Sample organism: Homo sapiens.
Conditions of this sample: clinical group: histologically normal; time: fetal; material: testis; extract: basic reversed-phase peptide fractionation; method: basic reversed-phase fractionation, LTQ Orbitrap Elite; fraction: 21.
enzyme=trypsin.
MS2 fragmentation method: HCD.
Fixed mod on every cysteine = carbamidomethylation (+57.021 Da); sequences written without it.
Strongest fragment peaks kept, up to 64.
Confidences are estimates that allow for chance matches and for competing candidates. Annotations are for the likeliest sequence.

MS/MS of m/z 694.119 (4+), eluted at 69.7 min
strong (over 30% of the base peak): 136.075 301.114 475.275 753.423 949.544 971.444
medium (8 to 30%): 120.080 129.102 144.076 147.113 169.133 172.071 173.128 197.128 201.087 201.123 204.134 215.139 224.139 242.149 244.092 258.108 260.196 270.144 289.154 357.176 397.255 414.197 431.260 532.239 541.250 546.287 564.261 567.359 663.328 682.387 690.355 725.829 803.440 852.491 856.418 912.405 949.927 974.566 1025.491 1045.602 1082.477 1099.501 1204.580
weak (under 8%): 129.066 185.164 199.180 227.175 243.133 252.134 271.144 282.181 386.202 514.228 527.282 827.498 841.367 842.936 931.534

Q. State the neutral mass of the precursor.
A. 2772.447 Da = 4 × (m/z − 1.00728).

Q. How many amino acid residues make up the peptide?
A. It has 26 residues.

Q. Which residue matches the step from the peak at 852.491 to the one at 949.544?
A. gap=97.053; residue=proline (P); residue mass=97.053

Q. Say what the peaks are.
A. 147.113 = y1+ +K, 260.196 = y2+ +L, 397.255 = y3+ +H, 567.359 = y5+ +GL, 682.387 = y6+ +D, 753.423 = y7+ +A, 852.491 = y8+ +V, 949.544 = y9+ +P, 475.275 = y9++, 172.071 = b2+ +(+43.01)-GA, 301.114 = b3+ +E, 414.197 = b4+ +I, 527.282 = b5+ +L, 1204.580 = b11+, 129.102 = y1-H2O+, 931.534 = y9-H2O+, 144.076 = a2+, 386.202 = a4+, 169.133 = internal-VP-CO, 173.128 = internal-TV-CO, 197.128 = internal-VP, 199.180 = internal-IL-CO, 201.087 = internal-AE, 201.123 = internal-TV, 215.139 = internal-EI-CO, 227.175 = internal-IL, 243.133 = internal-EI, 244.092 = internal-ADG, 357.176 = internal-ADGL, 120.080 = immonium F, 136.075 = immonium Y

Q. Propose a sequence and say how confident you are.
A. (+43.01)-GAEILADTFKDYAVSTVPVADGLHLK (confidence 0.99)

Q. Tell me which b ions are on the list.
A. b2, b3, b4, b5 and b11.